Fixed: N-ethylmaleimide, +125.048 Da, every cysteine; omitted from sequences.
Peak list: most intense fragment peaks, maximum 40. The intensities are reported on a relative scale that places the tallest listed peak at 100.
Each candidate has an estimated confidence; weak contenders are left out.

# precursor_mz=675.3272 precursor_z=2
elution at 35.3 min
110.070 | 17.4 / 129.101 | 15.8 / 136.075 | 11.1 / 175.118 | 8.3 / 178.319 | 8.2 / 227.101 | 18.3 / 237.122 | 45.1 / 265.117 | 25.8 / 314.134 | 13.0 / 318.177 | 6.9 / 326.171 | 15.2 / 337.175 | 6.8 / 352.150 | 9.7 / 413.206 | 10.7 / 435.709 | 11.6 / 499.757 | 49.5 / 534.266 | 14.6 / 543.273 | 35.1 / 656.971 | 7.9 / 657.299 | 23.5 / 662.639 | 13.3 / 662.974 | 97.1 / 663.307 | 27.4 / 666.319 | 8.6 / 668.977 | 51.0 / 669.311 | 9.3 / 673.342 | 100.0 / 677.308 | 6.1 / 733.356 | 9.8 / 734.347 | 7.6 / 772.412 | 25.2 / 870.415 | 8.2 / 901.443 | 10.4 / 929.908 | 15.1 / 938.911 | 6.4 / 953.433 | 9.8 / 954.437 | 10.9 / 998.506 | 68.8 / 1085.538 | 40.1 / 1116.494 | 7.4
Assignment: TYSPEVPYTHR
Assignment confidence: firm, 99%
Molecular formula: C61H88N16O19
Calculated monoisotopic mass: 1348.6412 Da
Precursor mass error: -1.0 ppm
Bond coverage: 5 of 10
Neutral mass: 1348.640 Da
Interpreted peaks: 110.070: imm(H), 136.075: imm(Y), 175.118: y1, 227.101: int(PE), 237.122: a2, 265.117: b2, 314.134: int(SPE), 326.171: int(PEV), 337.175: y5++, 352.150: b3, 413.206: int(SPEV), 499.757: y8++, 534.266: y9-H2O++, 543.273: y9++, 666.319: prec-H2O++, 673.342: y5, 677.308: b6, 772.412: y6, 998.506: y8, 1085.538: y9

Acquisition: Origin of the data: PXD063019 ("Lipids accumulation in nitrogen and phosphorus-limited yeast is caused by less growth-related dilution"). The study covers Yarrowia lipolytica and Rhodotorula toruloides. Conditions of this sample: strain: IFO0880; material: cells; method: label-free data-dependent acquisition, Orbitrap Fusion Lumos. The sample was digested using trypsin. Spectra were acquired by HCD fragmentation.